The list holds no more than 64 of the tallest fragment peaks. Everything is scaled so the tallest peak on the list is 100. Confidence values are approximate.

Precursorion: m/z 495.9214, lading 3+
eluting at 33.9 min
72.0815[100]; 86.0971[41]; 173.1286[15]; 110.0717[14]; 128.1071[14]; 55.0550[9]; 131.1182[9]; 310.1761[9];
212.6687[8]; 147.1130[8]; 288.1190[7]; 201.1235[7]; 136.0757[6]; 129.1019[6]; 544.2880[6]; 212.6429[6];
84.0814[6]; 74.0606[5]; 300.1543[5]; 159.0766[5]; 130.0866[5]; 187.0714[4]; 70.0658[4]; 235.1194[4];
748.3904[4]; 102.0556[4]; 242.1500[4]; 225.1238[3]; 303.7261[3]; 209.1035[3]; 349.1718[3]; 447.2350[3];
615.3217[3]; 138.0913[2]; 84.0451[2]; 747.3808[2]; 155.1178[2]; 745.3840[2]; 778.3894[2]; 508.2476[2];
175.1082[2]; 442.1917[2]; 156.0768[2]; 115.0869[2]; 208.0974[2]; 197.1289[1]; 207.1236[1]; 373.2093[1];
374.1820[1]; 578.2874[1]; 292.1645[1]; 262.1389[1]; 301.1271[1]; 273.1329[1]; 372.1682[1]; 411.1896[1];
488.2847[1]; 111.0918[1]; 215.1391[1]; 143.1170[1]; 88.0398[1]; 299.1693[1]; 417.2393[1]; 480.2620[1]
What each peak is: 70.0658 (imm. P) | 72.0815 (imm. V) | 74.0606 (y1(2+)) | 84.0451 (imm. E-18) | 84.0814 (imm. K-17) | 86.0971 (imm. L/I) | 102.0556 (imm. E) | 110.0717 (imm. H) | 129.1019 (y1-18) | 130.0866 (y1-17) | 136.0757 (imm. Y) | 147.1130 (y1) | 159.0766 (int(TG)) | 173.1286 (a2) | 187.0714 (int(GE)) | 201.1235 (b2) | 207.1236 (int(PH-28)) | 209.1035 (int(AH)) | 235.1194 (int(PH)) | 273.1329 (int(HY-28)) | 288.1190 (int(TGE)) | 292.1645 (y2-18) | 300.1543 (int(GEI)) | 301.1271 (int(HY)) | 310.1761 (y2) | 372.1682 (int(AHY)) | 447.2350 (y3) | 544.2880 (y4) | 615.3217 (y5) | 778.3894 (y6)
Proposed peptide: VTGEIAHYAPHYK (prob. 99%)
Modified residues: none
Mass error: +0.8 ppm
Explained intensity: 74%
Bonds covered: 7 of 12
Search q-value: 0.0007
Taxon: Fructobacillus tropaeoli
Stretches of unproven order: V1-T2, G3-H7

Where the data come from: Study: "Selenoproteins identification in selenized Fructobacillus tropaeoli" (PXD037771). The biological material was derived from Fructobacillus tropaeoli. Sample conditions: strain: CRL 2034; material: cell-free extract; medium: MRSf; time: 24 h growth; extract: size-exclusion chromatography selenium peak fraction, trypsin digest. Protease used: trypsin. For these measurements the instrument was Q Exactive HF and fragmentation was done by HCD.